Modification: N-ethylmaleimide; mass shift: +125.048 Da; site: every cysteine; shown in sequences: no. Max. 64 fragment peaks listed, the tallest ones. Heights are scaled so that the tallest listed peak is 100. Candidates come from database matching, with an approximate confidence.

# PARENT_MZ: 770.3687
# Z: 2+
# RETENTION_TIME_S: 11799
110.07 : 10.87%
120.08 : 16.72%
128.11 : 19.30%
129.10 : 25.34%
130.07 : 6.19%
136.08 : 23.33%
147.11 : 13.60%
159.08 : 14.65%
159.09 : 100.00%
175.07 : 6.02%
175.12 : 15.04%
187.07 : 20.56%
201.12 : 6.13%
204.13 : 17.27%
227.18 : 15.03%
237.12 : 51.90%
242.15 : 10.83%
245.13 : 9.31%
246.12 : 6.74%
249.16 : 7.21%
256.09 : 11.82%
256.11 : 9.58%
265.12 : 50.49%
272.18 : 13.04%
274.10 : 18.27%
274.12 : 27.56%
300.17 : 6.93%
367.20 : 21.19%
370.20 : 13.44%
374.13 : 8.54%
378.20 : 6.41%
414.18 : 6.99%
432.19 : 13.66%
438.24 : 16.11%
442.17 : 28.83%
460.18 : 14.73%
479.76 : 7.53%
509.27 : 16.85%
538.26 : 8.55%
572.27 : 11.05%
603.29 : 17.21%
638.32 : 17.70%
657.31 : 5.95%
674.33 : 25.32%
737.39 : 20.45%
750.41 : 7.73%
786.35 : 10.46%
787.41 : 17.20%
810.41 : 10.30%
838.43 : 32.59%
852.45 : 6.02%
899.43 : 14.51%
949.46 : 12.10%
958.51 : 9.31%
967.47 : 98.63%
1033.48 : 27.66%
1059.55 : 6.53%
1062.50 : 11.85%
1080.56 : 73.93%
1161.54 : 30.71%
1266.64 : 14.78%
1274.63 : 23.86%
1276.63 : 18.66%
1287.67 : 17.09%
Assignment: DASWIETVEAAYGK [very high, 99%]
PTMs: none; Molecular formula: C69H102N16O24; Observed mass: 1538.723 Da; Order not shown by the fragments: D1-A2
Fragment annotation: 147.11 [y1]; 204.13 [y2]; 367.20 [y3]; 438.24 [y4]; 509.27 [y5]; 638.32 [y6]; 737.39 [y7]; 838.43 [y8]; 967.47 [y9]; 1080.56 [y10]; 1266.64 [y11]; 187.07 [b2]; 274.10 [b3]; 460.18 [b4]; 129.10 [y1-H2O]; 949.46 [y9-H2O]; 256.09 [b3-H2O]; 442.17 [b4-H2O]; 159.08 [a2]; 432.19 [a4]; 201.12 [int TV]; 246.12 [int SW-CO]; 256.11 [int SW-H2O]; 272.18 [int WI-CO]; 274.12 [int SW]; 300.17 [int WI]; 136.08 [imm(Y)]; 159.09 [imm(W)]
Probably co-isolated: DSNGLSDPFVTLYLESNGSHR [z=3] - 175.12 [y1]; 374.13 [b4]; 657.31 [y6]; 786.35 [y7]; 899.43 [y8]; 1062.50 [y9]; 1276.63 [y11]

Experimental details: Species of origin: Drosophila melanogaster. The sample: strain: S2R+; material: cells; genotype: control knockdown (lacZ dsRNA). Digested with trypsin. Run on Q Exactive Plus, fragmented with HCD.